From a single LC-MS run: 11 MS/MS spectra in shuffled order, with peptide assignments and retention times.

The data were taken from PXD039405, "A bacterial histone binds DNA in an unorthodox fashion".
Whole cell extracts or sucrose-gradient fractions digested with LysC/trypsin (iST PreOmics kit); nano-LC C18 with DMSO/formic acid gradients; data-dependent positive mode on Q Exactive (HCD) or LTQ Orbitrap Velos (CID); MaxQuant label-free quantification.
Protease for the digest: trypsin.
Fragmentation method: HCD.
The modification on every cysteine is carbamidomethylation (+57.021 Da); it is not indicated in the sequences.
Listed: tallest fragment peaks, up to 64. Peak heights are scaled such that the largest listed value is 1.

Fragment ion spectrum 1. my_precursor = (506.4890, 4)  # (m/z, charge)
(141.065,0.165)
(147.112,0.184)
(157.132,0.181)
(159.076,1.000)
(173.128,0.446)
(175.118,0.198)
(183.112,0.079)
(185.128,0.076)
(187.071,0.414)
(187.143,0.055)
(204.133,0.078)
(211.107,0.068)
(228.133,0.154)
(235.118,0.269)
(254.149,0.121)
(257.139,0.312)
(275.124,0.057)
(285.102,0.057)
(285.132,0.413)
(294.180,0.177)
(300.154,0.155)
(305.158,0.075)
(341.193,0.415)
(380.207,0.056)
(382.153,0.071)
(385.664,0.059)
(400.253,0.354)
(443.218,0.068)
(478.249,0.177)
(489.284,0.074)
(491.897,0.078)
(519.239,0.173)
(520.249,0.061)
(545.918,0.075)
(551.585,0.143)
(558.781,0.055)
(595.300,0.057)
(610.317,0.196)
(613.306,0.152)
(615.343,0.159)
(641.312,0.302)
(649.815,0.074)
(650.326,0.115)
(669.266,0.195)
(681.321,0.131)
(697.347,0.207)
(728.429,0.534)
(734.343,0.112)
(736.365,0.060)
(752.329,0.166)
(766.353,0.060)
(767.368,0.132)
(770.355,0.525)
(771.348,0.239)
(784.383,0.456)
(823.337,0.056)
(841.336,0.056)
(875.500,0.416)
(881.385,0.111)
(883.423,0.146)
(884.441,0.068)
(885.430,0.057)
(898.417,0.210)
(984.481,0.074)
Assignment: DALAPHM(ox)SAETLEYHHGK (almost certain, 99%)
Explained peaks: [(147.112, "y1"), (159.076, "a2"), (187.071, "b2"), (204.133, "y2"), (300.154, "b3"), (341.193, "y3"), (382.153, "int(PHM(ox))"), (478.249, "y4"), (519.239, "y13+++"), (551.585, "y14+++"), (641.312, "y5"), (669.266, "int(PHM(ox)SAE)"), (752.329, "b7"), (770.355, "y6"), (984.481, "y8")]
Retention time: 49.1 min

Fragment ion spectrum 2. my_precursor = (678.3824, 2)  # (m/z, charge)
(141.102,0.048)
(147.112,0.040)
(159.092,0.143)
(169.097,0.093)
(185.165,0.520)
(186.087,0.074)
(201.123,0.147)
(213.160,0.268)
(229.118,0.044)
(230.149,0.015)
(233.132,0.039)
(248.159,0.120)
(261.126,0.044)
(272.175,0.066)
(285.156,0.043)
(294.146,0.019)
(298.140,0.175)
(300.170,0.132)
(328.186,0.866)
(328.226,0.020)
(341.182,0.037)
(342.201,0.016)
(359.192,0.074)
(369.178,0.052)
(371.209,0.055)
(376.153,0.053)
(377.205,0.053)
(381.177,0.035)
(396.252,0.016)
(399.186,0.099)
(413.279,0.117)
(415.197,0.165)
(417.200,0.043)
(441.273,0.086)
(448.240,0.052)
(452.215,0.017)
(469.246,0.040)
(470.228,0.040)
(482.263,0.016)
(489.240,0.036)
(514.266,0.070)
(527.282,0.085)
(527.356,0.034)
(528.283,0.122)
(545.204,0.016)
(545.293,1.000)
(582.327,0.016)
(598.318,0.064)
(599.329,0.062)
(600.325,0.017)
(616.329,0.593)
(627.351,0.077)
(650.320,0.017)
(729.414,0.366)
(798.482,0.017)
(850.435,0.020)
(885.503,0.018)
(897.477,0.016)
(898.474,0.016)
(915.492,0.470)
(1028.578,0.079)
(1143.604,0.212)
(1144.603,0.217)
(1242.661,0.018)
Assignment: IVDIWLAPAETK (almost certain, 99%)
Explained peaks: [(141.102, "int(AP-CO)"), (147.112, "y1"), (159.092, "imm. W"), (169.097, "int(AP)"), (185.165, "a2"), (201.123, "int(DI-CO)"), (213.160, "b2"), (229.118, "int(DI)"), (230.149, "y2-H2O"), (248.159, "y2"), (272.175, "int(IW-CO)"), (298.140, "int(PAE)"), (300.170, "int(IW)"), (328.186, "b3"), (359.192, "y3-H2O"), (369.178, "int(APAE)"), (371.209, "int(WLA)"), (377.205, "y3"), (399.186, "int(PAET)"), (415.197, "int(DIW)"), (441.273, "b4"), (448.240, "y4"), (514.266, "int(VDIW)"), (527.282, "y5-H2O"), (528.283, "int(DIWL)"), (545.293, "y5"), (598.318, "y6-H2O"), (616.329, "y6"), (627.351, "b5"), (729.414, "y7"), (897.477, "y8-H2O"), (898.474, "y8-NH3"), (915.492, "y8"), (1028.578, "y9"), (1143.604, "y10"), (1144.603, "y10 M+1"), (1242.661, "y11")]
Retention time: 121.3 min

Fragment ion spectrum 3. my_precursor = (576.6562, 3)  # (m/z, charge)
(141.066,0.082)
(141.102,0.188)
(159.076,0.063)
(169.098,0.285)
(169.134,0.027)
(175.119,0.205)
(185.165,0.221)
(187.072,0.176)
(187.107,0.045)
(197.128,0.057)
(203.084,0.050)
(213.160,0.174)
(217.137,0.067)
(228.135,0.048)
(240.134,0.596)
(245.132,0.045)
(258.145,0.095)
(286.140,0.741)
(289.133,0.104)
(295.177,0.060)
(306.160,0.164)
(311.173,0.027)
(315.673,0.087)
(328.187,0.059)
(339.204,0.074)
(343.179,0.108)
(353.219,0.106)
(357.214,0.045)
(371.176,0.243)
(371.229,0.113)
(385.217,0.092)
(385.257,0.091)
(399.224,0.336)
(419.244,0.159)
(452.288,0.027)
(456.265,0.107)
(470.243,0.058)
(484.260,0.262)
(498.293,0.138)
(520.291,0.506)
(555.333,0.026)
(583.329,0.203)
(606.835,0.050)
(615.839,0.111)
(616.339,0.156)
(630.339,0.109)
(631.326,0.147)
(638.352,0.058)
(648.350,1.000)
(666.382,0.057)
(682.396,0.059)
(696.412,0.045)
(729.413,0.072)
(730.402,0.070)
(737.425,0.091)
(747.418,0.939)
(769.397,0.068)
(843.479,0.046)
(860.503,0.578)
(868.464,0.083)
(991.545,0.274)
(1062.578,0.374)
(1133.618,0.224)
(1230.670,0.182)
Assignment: ADVIVPAAMLVQTIMR (almost certain, 99%)
Explained peaks: [(141.102, "int(PA-CO)"), (159.076, "a2"), (169.098, "int(PA)"), (169.134, "int(VP-CO)"), (175.119, "y1"), (185.165, "int(VI-CO)"), (187.072, "b2"), (197.128, "int(VP)"), (203.084, "int(AM)"), (213.160, "int(VI)"), (217.137, "int(ML-CO)"), (228.135, "int(VQ)"), (240.134, "int(PAA)"), (245.132, "int(ML)"), (258.145, "a3"), (286.140, "b3"), (289.133, "y2-NH3"), (306.160, "y2"), (315.673, "y5-H2O++"), (328.187, "int(DVI)"), (339.204, "int(VPAA)"), (371.176, "int(PAAM)"), (371.229, "a4"), (399.224, "b4"), (419.244, "y3"), (484.260, "int(PAAML)"), (498.293, "b5"), (520.291, "y4"), (583.329, "int(PAAMLV)"), (606.835, "y11-H2O++"), (615.839, "y11++"), (616.339, "y11++ M+1"), (630.339, "y5-H2O"), (631.326, "y5-NH3"), (648.350, "y5"), (666.382, "b7"), (729.413, "y6-H2O"), (737.425, "b8"), (747.418, "y6"), (843.479, "y7-NH3"), (860.503, "y7"), (868.464, "b9"), (991.545, "y8"), (1062.578, "y9"), (1133.618, "y10"), (1230.670, "y11")]
Retention time: 140.1 min

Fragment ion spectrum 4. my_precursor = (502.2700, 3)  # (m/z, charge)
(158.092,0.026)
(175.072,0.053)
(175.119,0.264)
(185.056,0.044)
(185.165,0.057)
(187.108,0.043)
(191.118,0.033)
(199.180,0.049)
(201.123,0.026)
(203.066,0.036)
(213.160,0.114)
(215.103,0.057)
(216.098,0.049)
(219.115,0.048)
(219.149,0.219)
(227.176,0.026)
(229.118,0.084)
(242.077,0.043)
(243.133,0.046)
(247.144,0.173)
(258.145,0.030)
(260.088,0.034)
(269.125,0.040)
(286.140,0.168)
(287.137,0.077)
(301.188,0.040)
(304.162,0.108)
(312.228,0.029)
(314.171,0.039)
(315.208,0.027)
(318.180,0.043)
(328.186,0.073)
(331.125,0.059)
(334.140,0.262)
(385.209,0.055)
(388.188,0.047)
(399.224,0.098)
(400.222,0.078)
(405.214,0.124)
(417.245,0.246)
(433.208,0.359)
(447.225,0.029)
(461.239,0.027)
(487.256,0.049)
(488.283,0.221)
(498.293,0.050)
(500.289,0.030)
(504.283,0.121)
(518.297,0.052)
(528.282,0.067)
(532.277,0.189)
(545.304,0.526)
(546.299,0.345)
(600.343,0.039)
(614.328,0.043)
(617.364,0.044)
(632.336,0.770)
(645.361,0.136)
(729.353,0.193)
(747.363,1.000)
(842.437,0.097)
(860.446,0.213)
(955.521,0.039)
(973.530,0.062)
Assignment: VFADVLIDSGALER (almost certain, 99%)
Explained peaks: [(158.092, "y1-NH3"), (175.072, "int(DS-CO)"), (175.119, "y1"), (185.056, "int(DS-H2O)"), (185.165, "int(VL-CO)"), (187.108, "int(DV-CO)"), (191.118, "int(FA-CO)"), (199.180, "int(LI-CO)"), (201.123, "int(ID-CO)"), (203.066, "int(DS)"), (213.160, "int(VL)"), (215.103, "int(DV)"), (216.098, "int(SGA)"), (219.115, "int(FA)"), (219.149, "a2"), (227.176, "int(LI)"), (229.118, "int(ID)"), (242.077, "int(DSG-H2O)"), (243.133, "int(LE)"), (247.144, "b2"), (260.088, "int(DSG)"), (286.140, "int(ADV)"), (287.137, "y2-NH3"), (304.162, "y2"), (314.171, "int(ALE)"), (318.180, "b3"), (328.186, "int(DVL)"), (331.125, "int(DSGA)"), (334.140, "int(FAD)"), (399.224, "int(ADVL)"), (400.222, "y3-NH3"), (405.214, "a4"), (417.245, "y3"), (433.208, "b4"), (488.283, "y4"), (504.283, "a5"), (528.282, "y5-NH3"), (532.277, "b5"), (545.304, "y5"), (614.328, "y6-H2O"), (617.364, "a6"), (632.336, "y6"), (645.361, "b6"), (729.353, "y7-H2O"), (747.363, "y7"), (842.437, "y8-H2O"), (860.446, "y8"), (955.521, "y9-H2O"), (973.530, "y9")]
Retention time: 125.7 min

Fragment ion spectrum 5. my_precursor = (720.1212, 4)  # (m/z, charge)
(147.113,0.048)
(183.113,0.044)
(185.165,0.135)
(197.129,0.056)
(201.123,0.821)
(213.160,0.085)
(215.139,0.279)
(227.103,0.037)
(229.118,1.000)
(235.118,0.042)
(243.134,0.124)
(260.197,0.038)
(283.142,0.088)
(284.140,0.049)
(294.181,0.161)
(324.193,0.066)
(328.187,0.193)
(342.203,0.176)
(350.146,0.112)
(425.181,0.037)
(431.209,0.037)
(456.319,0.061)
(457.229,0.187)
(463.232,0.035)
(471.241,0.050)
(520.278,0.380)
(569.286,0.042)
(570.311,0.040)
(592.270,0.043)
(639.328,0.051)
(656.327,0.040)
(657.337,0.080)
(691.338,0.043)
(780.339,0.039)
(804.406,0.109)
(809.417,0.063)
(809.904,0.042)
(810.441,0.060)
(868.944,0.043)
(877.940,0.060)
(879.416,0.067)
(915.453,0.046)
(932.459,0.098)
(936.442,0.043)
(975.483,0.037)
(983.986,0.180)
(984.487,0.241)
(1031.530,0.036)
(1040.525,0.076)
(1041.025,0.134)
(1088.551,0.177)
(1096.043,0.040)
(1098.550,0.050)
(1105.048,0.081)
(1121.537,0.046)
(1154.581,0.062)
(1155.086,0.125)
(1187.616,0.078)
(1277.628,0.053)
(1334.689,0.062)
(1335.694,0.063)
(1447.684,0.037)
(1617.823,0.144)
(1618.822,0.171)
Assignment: DLVEIVELPDHPWFVGVQFHPEFK (almost certain, 99%)
Explained peaks: [(147.113, "y1"), (185.165, "int(LV-CO)"), (201.123, "a2"), (213.160, "int(LV)"), (215.139, "int(EI-CO)"), (227.103, "int(PE)"), (229.118, "b2"), (235.118, "int(HP)"), (243.134, "int(EI)"), (284.140, "int(PW)"), (294.181, "y2"), (324.193, "int(LVE-H2O)"), (328.187, "b3"), (342.203, "int(LVE)"), (350.146, "int(PDH)"), (431.209, "int(PWF)"), (457.229, "b4"), (463.232, "int(LPDH)"), (520.278, "y4"), (570.311, "b5"), (639.328, "y5-H2O"), (656.327, "y16+++"), (657.337, "y5"), (804.406, "y6"), (809.417, "y13++"), (868.944, "y14-H2O++"), (877.940, "y14++"), (932.459, "y7"), (983.986, "y16++"), (984.487, "y16++ M+1"), (1031.530, "y8"), (1040.525, "y17++"), (1041.025, "y17++ M+1"), (1088.551, "y9"), (1096.043, "y18-H2O++"), (1105.048, "y18++"), (1154.581, "y19++"), (1155.086, "y19++ M+1"), (1187.616, "y10"), (1334.689, "y11"), (1335.694, "y11 M+1"), (1617.823, "y13"), (1618.822, "y13 M+1")]
Retention time: 134.4 min

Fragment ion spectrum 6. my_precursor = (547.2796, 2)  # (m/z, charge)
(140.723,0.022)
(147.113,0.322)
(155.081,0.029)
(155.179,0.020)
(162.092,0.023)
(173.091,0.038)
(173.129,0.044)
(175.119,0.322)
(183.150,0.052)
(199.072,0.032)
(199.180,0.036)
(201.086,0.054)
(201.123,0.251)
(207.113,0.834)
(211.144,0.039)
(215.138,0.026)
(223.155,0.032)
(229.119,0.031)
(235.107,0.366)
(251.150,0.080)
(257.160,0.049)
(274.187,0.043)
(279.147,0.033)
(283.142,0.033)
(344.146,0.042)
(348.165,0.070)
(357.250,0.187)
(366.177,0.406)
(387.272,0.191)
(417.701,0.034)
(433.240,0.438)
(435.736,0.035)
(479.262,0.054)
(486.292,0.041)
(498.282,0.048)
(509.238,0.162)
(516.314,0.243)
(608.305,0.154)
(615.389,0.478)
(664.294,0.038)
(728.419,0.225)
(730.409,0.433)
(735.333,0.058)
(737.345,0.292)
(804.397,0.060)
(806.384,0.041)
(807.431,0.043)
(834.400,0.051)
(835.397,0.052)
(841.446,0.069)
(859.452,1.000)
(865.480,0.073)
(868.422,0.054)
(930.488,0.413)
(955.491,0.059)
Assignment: YAEDVEIVR (almost certain, 99%)
Explained peaks: [(173.091, "int(AE-CO)"), (175.119, "y1"), (201.086, "int(AE)"), (207.113, "a2"), (235.107, "b2"), (257.160, "y2-NH3"), (274.187, "y2"), (344.146, "int(EDV)"), (387.272, "y3"), (516.314, "y4"), (730.409, "y6"), (841.446, "y7-H2O"), (859.452, "y7"), (930.488, "y8")]
Probable second peptide in the scan: DIHLEEPIK (2+), giving y1 147.113, b2 229.119, y3 357.250, b3 366.177, b4 479.262, y4 486.292, b5 608.305, y6 728.419, b6 737.345, b7 834.400, y7 865.480
Retention time: 74.0 min

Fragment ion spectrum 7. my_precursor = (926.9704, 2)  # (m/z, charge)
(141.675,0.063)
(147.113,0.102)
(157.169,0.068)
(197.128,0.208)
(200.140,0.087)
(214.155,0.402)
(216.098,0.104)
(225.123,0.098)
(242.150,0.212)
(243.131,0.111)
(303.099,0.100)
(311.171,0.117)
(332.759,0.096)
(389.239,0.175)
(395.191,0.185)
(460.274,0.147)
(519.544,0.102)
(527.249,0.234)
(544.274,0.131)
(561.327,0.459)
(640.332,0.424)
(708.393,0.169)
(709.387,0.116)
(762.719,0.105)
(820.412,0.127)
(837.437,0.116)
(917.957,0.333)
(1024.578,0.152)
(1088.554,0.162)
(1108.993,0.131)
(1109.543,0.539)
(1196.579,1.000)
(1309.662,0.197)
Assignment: QLSTNLSGSQEFTALEK (almost certain, 99%)
Explained peaks: [(147.113, "y1"), (214.155, "a2"), (216.098, "int(TN)"), (225.123, "b2-NH3"), (242.150, "b2"), (311.171, "b3-H2O"), (389.239, "y3"), (460.274, "y4"), (527.249, "b5-NH3"), (544.274, "b5"), (561.327, "y5"), (640.332, "b6-NH3"), (708.393, "y6"), (820.412, "y7-NH3"), (837.437, "y7"), (917.957, "precursor-H2O++"), (1109.543, "y10"), (1196.579, "y11"), (1309.662, "y12")]
Retention time: 102.1 min

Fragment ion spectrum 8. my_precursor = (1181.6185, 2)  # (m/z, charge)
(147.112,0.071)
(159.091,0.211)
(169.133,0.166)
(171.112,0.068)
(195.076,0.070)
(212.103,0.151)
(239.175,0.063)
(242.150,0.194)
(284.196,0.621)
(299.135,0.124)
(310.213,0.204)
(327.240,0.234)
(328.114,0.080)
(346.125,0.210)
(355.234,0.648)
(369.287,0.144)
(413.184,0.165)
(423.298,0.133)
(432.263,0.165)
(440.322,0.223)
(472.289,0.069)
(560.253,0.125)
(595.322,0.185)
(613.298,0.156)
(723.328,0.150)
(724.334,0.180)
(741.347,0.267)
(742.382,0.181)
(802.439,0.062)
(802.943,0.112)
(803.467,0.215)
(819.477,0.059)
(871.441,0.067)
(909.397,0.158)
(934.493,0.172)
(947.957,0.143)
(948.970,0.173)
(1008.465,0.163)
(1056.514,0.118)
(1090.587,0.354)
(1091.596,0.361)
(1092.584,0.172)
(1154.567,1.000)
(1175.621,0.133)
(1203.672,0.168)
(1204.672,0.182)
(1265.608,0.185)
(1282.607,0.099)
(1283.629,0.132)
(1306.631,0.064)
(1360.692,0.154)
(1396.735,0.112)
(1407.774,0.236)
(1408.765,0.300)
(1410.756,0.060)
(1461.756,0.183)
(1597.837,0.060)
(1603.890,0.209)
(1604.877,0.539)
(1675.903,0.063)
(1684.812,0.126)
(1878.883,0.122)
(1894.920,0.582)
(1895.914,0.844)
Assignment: LGLLAPNSSNLQPWEFYWVK (highly likely, 95%)
Explained peaks: [(147.112, "y1"), (159.091, "imm. W"), (171.112, "b2"), (284.196, "b3"), (299.135, "int(PNS)"), (355.234, "int(GLLA)"), (413.184, "int(PWE)"), (432.263, "y3"), (560.253, "int(PWEF)"), (595.322, "y4"), (742.382, "y5"), (871.441, "y6"), (909.397, "int(PWEFYW)"), (947.957, "y15++"), (1154.567, "y8"), (1265.608, "y9-NH3"), (1282.607, "y9"), (1894.920, "y15"), (1895.914, "y15 M+1")]
Retention time: 137.4 min

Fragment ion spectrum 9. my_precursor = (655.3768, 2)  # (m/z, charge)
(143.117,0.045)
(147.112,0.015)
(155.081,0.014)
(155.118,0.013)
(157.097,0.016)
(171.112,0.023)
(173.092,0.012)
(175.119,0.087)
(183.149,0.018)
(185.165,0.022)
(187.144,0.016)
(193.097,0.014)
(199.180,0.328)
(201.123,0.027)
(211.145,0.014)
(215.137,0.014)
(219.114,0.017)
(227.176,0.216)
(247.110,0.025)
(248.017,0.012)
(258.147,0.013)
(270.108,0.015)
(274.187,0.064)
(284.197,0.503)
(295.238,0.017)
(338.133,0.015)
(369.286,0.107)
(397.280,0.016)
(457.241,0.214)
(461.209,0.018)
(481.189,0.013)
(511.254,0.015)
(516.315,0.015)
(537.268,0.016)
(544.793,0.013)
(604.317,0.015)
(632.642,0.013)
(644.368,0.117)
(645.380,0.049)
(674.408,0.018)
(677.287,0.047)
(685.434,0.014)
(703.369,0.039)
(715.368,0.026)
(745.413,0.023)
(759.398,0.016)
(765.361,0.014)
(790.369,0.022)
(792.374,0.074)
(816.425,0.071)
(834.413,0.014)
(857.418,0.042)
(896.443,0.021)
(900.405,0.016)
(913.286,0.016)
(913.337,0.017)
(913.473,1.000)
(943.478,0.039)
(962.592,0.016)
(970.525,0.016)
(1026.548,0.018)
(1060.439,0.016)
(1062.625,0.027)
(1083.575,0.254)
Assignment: LIGLPGDQIEVR (almost certain, 99%)
Explained peaks: [(143.117, "int(IG-CO)"), (155.081, "int(PG)"), (171.112, "int(IG)"), (175.119, "y1"), (183.149, "int(LP-CO)"), (199.180, "a2"), (211.145, "int(LP)"), (227.176, "b2"), (270.108, "int(PGD)"), (274.187, "y2"), (284.197, "b3"), (369.286, "a4"), (397.280, "b4"), (457.241, "y8++"), (511.254, "int(PGDQI)"), (516.315, "y4"), (644.368, "y5"), (759.398, "y6"), (816.425, "y7"), (896.443, "y8-NH3"), (913.473, "y8"), (1026.548, "y9"), (1083.575, "y10")]
Retention time: 109.6 min

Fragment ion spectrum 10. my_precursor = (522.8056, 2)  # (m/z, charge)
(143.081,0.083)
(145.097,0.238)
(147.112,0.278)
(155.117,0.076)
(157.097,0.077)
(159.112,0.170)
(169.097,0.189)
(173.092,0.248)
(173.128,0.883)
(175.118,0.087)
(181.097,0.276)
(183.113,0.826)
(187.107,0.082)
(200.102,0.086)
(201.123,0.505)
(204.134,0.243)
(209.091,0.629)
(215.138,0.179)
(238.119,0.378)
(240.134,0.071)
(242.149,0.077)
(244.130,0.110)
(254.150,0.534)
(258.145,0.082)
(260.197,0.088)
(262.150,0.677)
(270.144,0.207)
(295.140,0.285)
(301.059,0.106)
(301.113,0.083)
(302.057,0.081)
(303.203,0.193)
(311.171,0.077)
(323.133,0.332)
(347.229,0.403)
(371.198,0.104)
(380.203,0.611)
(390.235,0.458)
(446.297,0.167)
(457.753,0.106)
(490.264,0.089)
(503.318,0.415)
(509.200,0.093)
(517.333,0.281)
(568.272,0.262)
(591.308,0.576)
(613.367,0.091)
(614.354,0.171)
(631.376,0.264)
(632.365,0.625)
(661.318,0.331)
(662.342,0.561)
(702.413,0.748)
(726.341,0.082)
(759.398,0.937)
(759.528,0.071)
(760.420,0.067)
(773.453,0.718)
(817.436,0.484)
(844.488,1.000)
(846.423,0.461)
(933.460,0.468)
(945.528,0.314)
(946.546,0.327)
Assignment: VTAAAQLSVGK (almost certain, 99%)
Explained peaks: [(147.112, "y1"), (173.128, "a2"), (183.113, "b2-H2O"), (187.107, "y2-NH3"), (201.123, "b2"), (204.134, "y2"), (244.130, "int(TAA)"), (254.150, "b3-H2O"), (303.203, "y3"), (390.235, "y4"), (503.318, "y5"), (613.367, "y6-H2O"), (614.354, "y6-NH3"), (631.376, "y6"), (702.413, "y7"), (773.453, "y8"), (844.488, "y9"), (945.528, "y10")]
Retention time: 58.1 min

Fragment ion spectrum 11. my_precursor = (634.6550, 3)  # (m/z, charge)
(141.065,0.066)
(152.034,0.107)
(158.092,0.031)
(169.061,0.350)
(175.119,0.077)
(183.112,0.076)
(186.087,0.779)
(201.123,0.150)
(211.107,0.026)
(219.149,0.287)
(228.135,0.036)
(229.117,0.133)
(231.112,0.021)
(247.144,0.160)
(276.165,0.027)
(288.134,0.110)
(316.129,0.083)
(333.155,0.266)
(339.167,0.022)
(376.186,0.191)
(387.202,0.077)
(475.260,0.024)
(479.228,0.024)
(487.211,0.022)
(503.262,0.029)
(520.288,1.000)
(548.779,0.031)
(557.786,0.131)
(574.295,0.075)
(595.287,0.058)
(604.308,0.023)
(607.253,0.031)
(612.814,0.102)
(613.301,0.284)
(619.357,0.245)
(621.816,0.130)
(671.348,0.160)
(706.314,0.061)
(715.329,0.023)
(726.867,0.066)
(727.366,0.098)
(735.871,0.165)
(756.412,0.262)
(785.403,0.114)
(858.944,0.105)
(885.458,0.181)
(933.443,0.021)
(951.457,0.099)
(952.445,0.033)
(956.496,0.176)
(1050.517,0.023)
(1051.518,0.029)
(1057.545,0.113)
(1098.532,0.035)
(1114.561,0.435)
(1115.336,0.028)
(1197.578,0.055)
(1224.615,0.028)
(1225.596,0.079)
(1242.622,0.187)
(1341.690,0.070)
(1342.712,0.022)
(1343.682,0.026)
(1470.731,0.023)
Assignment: GQFVEVQGTAEHVPFTR (almost certain, 99%)
Explained peaks: [(158.092, "a2"), (169.061, "b2-NH3"), (175.119, "y1"), (186.087, "b2"), (201.123, "int(VE-CO)"), (211.107, "int(VE-H2O)"), (219.149, "int(FV-CO)"), (228.135, "int(VQ)"), (229.117, "int(VE)"), (247.144, "int(FV)"), (276.165, "y2"), (316.129, "b3-NH3"), (333.155, "b3"), (376.186, "int(FVE)"), (503.262, "y4-NH3"), (520.288, "y4"), (548.779, "y10-H2O++"), (557.786, "y10++"), (612.814, "y11-H2O++"), (613.301, "y11-NH3++"), (619.357, "y5"), (621.816, "y11++"), (671.348, "y12++"), (726.867, "y13-H2O++"), (727.366, "y13-H2O++ M+1"), (735.871, "y13++"), (756.412, "y6"), (785.403, "y14++"), (858.944, "y15++"), (885.458, "y7"), (956.496, "y8"), (1057.545, "y9"), (1114.561, "y10"), (1224.615, "y11-H2O"), (1225.596, "y11-NH3"), (1242.622, "y11"), (1341.690, "y12"), (1470.731, "y13")]
Retention time: 89.1 min